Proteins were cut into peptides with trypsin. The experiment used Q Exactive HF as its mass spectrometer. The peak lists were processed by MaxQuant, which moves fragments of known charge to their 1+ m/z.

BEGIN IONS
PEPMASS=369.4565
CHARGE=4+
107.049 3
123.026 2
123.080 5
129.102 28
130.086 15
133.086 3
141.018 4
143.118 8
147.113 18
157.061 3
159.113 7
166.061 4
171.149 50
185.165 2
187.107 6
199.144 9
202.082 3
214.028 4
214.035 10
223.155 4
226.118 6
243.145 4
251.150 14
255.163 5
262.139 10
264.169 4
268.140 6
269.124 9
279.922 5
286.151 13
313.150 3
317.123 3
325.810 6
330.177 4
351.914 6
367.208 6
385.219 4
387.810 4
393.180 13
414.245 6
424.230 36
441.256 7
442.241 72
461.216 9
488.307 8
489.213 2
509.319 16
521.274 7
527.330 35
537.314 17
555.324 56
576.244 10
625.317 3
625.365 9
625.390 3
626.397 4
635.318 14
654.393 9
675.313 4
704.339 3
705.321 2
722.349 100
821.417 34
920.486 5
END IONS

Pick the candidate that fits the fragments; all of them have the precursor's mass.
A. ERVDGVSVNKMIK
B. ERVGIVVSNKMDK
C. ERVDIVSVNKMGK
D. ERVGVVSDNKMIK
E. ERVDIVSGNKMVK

The answer is B.

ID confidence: 0.99
Annotated peaks:
* 129.10 = y(1)-H2O
* 130.09 = y(1)-NH3
* 147.11 = y(1)
* 159.11 = internal VS-CO
* 171.15 = internal VV-CO
* 187.11 = internal VS
* 199.14 = internal VV
* 202.08 = internal SN
* 243.15 = internal NK
* 262.14 = y(2)
* 268.14 = b(2)-H2O
* 269.12 = b(2)-NH3
* 286.15 = b(2)
* 330.18 = internal SNK
* 367.21 = b(3)-H2O
* 385.22 = b(3)
* 393.18 = y(3)
* 414.25 = a(4)
* 424.23 = b(4)-H2O
* 442.24 = b(4)
* 461.22 = internal SNKM
* 489.21 = internal NKMD
* 521.27 = y(4)
* 527.33 = a(5)
* 537.31 = b(5)-H2O
* 555.32 = b(5)
* 626.40 = a(6)
* 635.32 = y(5)
* 654.39 = b(6)
* 704.34 = y(6)-H2O
* 705.32 = y(6)-NH3
* 722.35 = y(6)
* 821.42 = y(7)
* 920.49 = y(8)